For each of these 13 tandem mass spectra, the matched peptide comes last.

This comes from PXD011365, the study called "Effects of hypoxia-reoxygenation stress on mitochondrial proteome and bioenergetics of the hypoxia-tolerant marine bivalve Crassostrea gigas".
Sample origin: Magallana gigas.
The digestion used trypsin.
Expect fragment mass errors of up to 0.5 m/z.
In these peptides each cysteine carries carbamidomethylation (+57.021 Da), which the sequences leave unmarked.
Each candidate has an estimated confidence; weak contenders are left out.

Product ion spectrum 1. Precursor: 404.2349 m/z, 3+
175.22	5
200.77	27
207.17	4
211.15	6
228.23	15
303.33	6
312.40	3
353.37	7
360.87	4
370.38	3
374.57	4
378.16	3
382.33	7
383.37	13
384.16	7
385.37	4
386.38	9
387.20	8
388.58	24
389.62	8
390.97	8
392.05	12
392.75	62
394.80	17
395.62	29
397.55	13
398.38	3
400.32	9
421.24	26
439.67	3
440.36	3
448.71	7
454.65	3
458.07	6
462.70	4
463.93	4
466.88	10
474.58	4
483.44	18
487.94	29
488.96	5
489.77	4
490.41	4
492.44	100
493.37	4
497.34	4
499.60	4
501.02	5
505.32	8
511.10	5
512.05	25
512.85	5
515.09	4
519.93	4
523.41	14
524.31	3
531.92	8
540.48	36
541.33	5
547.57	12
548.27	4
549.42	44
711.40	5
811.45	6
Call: INSGKPLTPGAR
Confidence: 0.99
Precursor neutral mass: 1209.683 Da; Order taken from the database: S3-K5, P6-T8, G10-A11
Labelled peaks: y1 (175.22), y4++ (200.77), b2-NH3 (211.15), b2 (228.23), y3 (303.33), y4 (400.32), b10++ or y10-H2O++ (483.44), y10++ (492.44), y11-H2O++ (540.48), y11++ (549.42), y7 (711.40), b8 (811.45)

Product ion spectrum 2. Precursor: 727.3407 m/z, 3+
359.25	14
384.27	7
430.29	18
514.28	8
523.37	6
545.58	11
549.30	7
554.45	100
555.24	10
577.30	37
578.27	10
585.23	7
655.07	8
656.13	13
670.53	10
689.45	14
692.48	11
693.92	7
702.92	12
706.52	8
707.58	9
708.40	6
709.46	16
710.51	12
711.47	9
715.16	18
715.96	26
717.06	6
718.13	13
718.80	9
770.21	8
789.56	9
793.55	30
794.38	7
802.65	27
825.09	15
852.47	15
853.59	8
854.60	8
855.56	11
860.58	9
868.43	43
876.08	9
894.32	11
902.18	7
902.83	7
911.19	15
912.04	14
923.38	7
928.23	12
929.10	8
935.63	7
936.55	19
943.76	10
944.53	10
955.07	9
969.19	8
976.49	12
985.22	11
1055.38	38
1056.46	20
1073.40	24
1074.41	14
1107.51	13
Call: EDDTAAYHGLPSAQFFASPR
Confidence: 0.99
Precursor neutral mass: 2179.000 Da; Order taken from the database: E1-D3, Y7-L10, P11-S12, Q14-F15, P19-R20
Labelled peaks: y3 (359.25), y4 (430.29), y10++ (554.45), y5 (577.30), y5 isotope (578.27), b6-H2O (585.23), y14++ (789.56), b15-H2O++ (793.55), b15++ (802.65), y15++ (825.09), y7 (852.47), y7 isotope (853.59), y16++ (860.58), b16++ (876.08), y17++ (911.19), y8 (923.38), b18++ (955.07), b10-H2O (1055.38), b10-H2O isotope (1056.46), b10 (1073.40), b10 isotope (1074.41), y10 (1107.51)

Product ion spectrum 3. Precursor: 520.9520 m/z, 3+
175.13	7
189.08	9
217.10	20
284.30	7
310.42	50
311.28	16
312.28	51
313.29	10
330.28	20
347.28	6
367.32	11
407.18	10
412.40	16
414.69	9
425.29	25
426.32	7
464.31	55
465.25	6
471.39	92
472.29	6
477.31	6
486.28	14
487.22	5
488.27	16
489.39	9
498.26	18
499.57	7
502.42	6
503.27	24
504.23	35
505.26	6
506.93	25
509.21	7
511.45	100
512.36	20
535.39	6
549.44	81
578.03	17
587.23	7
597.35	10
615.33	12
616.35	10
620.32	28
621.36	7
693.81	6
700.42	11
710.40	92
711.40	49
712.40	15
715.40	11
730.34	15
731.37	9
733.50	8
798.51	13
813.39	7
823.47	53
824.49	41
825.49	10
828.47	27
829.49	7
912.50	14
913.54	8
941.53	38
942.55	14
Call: KSDIGDVILVGGMTR
Confidence: 0.99
Precursor neutral mass: 1559.834 Da; Order taken from the database: K1-V7, V10-G11, M13-T14
Labelled peaks: y1 (175.13), y7++ (367.32), y3 (407.18), y4 (464.31), y4 isotope (465.25), b9++ (471.39), y5-H2O (503.27), b11++ (549.44), b12++ (578.03), y6 (620.32), y6 isotope (621.36), b14++ (693.81), b7 (715.40), y7 (733.50), b8 (828.47), b9 (941.53), b9 isotope (942.55)

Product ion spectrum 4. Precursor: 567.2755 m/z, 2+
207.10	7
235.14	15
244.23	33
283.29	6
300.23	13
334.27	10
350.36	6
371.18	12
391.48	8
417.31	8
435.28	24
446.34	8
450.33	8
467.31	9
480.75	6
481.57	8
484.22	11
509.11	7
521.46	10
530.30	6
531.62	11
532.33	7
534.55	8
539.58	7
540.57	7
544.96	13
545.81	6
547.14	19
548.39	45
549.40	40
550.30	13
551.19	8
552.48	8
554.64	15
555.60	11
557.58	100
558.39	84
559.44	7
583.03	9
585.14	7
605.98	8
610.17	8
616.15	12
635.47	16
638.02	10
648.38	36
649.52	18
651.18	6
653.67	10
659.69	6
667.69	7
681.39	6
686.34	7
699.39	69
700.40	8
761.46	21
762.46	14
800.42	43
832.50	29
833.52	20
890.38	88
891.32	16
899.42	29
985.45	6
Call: YAVTPGGEDPK
Confidence: 0.99
Precursor neutral mass: 1132.536 Da; Order taken from the database: Y1-A2, G6-D9, P10-K11
Labelled peaks: a2 (207.10), b2 (235.14), y2 (244.23), b3 (334.27), y7++ (350.36), b4-H2O (417.31), b4 (435.28), y9++ (450.33), b5 (532.33), y7-H2O (681.39), y7 (699.39), y7 isotope (700.40), y8 (800.42), b9 (890.38), b9 isotope (891.32), y9 (899.42)

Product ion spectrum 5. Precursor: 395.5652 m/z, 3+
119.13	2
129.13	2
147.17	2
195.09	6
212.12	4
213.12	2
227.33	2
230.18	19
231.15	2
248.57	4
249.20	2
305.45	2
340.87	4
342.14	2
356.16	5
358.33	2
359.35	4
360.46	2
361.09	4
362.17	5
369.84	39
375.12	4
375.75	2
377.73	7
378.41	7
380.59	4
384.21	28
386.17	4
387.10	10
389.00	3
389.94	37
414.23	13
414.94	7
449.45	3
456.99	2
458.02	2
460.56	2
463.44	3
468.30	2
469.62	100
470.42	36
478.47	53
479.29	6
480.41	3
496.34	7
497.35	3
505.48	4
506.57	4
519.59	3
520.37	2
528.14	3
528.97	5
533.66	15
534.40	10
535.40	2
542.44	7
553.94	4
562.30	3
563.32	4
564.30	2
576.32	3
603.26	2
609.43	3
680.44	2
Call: TQQFAIHVLK
Confidence: 0.99
Precursor neutral mass: 1183.674 Da; Order taken from the database: T1-Q2, Q3-F4, V8-K10
Labelled peaks: b2 (230.18), y3 (359.35), precursor-H2O+++ (389.94), y8++ (478.47), y4 (496.34), y4 isotope (497.35), y9-H2O++ or y9-NH3++ (533.66), b5 (576.32), y5 (609.43), y6 (680.44)

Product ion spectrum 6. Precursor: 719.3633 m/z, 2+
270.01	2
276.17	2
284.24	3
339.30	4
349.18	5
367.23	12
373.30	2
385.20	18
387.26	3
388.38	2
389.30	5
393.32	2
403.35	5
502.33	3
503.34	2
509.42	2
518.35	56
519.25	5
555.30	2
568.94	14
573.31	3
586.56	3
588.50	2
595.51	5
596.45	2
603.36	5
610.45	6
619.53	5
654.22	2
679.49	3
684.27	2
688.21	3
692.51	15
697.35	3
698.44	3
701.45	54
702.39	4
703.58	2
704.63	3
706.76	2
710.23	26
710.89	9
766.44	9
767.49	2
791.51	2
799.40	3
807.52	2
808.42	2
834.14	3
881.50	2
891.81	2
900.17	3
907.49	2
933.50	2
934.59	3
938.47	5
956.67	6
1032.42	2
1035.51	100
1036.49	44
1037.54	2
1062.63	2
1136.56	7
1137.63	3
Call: EATTPGDYTLTLR
Confidence: 0.99
Precursor neutral mass: 1436.712 Da; Order taken from the database: E1-T3, T11-R13
Labelled peaks: b3-H2O (284.24), b4-H2O (385.20), y3 (389.30), y4 (502.33), y9++ (518.35), y10++ (568.94), y5 (603.36), b7-H2O (654.22), precursor-H2O++ (710.23), y6 (766.44), y6 isotope (767.49), y7 (881.50), y8 (938.47), y9 (1035.51), y9 isotope (1036.49), y10 (1136.56), y10 isotope (1137.63)

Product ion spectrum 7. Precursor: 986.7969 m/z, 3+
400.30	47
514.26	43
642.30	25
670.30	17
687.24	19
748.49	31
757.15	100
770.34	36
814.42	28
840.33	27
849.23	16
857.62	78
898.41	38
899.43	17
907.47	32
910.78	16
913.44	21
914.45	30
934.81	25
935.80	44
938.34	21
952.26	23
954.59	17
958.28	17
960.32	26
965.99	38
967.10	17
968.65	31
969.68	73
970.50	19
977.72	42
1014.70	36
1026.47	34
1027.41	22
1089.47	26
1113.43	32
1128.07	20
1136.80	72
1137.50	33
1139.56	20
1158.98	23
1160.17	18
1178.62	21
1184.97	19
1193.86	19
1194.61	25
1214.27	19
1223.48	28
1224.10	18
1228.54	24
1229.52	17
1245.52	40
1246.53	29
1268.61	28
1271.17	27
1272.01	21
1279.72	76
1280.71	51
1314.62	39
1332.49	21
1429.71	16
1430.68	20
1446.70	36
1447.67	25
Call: NESAGNNPFASGVSNPFELQQQQNPQR
Confidence: 0.99
Precursor neutral mass: 2957.369 Da; Order taken from the database: N1-S3, A4-N6, P8-F9, A10-S11, G12-V13, P16-F17, P25-R27
Labelled peaks: y3 (400.30), y4 (514.26), y5 (642.30), b7-NH3 (670.30), b7 (687.24), y12++ (757.15), y6 (770.34), y14++ (857.62), y7 (898.41), y7 isotope (899.43), b9-H2O (913.44), y16++ (935.80), y18++ (1014.70), y8 (1026.47), y8 isotope (1027.41), b11 (1089.47), y20++ (1136.80), y9 (1139.56), b22++ (1158.98), y21++ (1193.86), b23-H2O++ (1214.27), b13-NH3 (1228.54), b13-NH3 isotope (1229.52), b13 (1245.52), b13 isotope (1246.53), y10 (1268.61), b24-H2O++ (1271.17), y24++ (1314.62), b14 (1332.49), b15 (1446.70), b15 isotope (1447.67)

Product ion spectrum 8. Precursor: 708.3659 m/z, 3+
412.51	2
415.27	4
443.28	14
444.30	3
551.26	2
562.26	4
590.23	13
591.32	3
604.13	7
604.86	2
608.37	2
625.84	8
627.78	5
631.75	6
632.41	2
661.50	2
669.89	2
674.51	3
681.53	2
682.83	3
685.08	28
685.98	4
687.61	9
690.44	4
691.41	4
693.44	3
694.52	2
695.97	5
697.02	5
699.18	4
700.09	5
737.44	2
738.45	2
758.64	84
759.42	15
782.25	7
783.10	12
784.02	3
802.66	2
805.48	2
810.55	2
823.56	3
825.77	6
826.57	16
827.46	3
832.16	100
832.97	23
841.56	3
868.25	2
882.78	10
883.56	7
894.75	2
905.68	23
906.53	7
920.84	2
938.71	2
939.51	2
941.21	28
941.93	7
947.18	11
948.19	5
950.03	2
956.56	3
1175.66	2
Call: ELAFFFPDYVAPPAEGKPK
Confidence: 0.90
Taxon: Magallana gigas; Precursor neutral mass: 2122.076 Da; Order taken from the database: E1-L2, P7-A11, P12-K19
Labelled peaks: b4-H2O (443.28), b4-H2O isotope (444.30), b5-H2O (590.23), b5-H2O isotope (591.32), y13++ (685.08), b6-H2O (737.44), y14++ (758.64), y8 (823.56), y15++ (832.16), y16++ (905.68), y17++ (941.21)

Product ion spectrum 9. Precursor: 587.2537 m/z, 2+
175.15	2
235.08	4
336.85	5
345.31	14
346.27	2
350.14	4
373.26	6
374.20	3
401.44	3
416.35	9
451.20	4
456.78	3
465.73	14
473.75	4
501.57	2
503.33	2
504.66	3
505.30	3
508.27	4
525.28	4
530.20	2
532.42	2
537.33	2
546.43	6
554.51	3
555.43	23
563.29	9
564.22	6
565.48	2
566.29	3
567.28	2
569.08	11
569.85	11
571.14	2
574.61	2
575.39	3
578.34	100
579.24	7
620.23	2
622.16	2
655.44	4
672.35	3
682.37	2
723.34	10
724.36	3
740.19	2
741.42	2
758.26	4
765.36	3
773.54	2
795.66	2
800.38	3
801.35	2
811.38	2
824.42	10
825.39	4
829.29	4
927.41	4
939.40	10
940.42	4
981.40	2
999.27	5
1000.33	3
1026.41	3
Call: M(ox)SDTCFAGIR
Confidence: 0.99
Taxon: Magallana gigas; Precursor neutral mass: 1172.493 Da; Order taken from the database: G8-I9
Labelled peaks: y1 (175.15), b2 (235.08), y3 (345.31), b3 (350.14), y4 (416.35), b4 (451.20), y5 (563.29), precursor-H2O++ (578.34), y6 (723.34), y6 isotope (724.36), b6-H2O (740.19), b6 (758.26), b7-H2O (811.38), y7 (824.42), y7 isotope (825.39), b7 (829.29), y8 (939.40), y8 isotope (940.42), b9-H2O (981.40), y9 (1026.41)

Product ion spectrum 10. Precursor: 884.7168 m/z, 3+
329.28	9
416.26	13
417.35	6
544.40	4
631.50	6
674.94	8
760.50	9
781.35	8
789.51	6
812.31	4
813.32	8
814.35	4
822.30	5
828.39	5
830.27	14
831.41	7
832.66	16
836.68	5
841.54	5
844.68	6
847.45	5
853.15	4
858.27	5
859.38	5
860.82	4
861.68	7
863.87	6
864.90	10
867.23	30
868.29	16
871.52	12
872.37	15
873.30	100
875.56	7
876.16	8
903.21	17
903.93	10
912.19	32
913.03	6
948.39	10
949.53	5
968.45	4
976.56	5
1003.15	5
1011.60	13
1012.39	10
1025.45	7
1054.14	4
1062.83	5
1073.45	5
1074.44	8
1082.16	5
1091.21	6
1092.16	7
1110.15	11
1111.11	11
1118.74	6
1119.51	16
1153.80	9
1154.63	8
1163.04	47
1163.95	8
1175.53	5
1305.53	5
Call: QTNQGGDEPFTENTGQTDTSQSPGR
Confidence: 0.99
Taxon: Magallana gigas; Precursor neutral mass: 2651.129 Da; Order taken from the database: Q1-Q4, G5-D7, P9-F10, N13-T14, G15-Q16, D18-T19, P23-R25
Labelled peaks: y3 (329.28), y4 (416.26), y5 (544.40), y6 (631.50), y13++ (674.94), b14++ (760.50), b8-H2O (812.31), b8-NH3 (813.32), b8-NH3 isotope (814.35), b8 (830.27), b8 isotope (831.41), y8 (847.45), b17++ or y17-H2O++ (903.21), y17++ (912.19), y9 (948.39), y9 isotope (949.53), y18++ (976.56), b19++ (1011.60), b10 (1074.44), y21++ (1091.21), b21-H2O++ (1110.15), b22-H2O++ (1153.80), b11 (1175.53)

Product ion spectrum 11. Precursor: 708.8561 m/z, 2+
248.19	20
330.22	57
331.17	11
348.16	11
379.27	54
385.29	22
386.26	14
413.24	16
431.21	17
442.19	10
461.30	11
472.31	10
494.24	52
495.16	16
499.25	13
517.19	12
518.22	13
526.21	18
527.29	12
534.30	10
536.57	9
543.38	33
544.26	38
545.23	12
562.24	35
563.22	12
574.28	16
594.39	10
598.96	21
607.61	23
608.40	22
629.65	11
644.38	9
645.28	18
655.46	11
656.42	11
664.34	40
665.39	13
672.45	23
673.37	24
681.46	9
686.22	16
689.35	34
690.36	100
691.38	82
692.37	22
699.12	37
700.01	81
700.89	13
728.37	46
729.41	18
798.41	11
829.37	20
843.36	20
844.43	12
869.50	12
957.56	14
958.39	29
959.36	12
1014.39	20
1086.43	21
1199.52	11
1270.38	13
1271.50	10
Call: SRVEANADDQIAK
Confidence: 0.99
Precursor neutral mass: 1415.698 Da; Order taken from the database: S1-E4, N6-A7, A12-K13
Labelled peaks: y3 (331.17), b4 (472.31), b5-NH3 (526.21), b5 (543.38), y5 (574.28), y6 (689.35), precursor-H2O++ (700.01), b7 (728.37), b7 isotope (729.41), b8 (843.36), b8 isotope (844.43), b9 (958.39), b9 isotope (959.36), b10 (1086.43), b11 (1199.52)

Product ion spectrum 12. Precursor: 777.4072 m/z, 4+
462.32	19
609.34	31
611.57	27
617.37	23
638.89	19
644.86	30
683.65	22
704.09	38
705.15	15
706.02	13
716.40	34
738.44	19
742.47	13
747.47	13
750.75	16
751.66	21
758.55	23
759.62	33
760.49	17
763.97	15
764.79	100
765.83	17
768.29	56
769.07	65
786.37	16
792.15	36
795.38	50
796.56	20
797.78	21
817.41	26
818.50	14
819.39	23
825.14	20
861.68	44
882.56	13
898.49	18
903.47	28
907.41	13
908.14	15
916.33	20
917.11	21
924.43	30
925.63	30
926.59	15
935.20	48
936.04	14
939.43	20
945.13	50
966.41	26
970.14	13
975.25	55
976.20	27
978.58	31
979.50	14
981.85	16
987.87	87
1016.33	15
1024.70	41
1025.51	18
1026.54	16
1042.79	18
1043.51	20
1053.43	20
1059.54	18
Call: QGTLHVGDEIKEINEVSVVNQTVDNLQK
Confidence: 0.90
Precursor neutral mass: 3105.600 Da; Order taken from the database: Q1-N14, E15-V18, N20-Q21, D24-K28
Labelled peaks: y5 (617.37), y6 (716.40), b14++ (768.29), y7 (817.41), y7 isotope (818.50), b18++ (975.25), b19++ (1024.70), y9 (1059.54)

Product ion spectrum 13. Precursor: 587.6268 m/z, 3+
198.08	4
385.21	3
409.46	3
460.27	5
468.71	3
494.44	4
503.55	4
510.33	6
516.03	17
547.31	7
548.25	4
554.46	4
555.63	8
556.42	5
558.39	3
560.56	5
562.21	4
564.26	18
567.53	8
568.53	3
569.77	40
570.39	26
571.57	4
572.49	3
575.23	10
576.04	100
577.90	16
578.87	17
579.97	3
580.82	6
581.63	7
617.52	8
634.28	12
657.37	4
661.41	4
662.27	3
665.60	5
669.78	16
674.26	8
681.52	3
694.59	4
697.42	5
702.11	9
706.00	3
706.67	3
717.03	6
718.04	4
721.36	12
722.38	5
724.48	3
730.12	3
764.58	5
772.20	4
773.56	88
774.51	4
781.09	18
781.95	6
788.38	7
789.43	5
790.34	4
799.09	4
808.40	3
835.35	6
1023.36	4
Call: QSPSKPISTNSSSPSEK
Confidence: 0.99
Precursor neutral mass: 1759.859 Da; Order taken from the database: Q1-S2, P3-S4, K5-S8, P14-K17
Labelled peaks: b2-H2O (198.08), y4 (460.27), y9++ (468.71), y15+++ (516.03), y5 (547.31), b11++ (564.26), y6 (634.28), y13++ (681.52), y7 (721.36), y7 isotope (722.38), y15++ (773.56), y8 (835.35)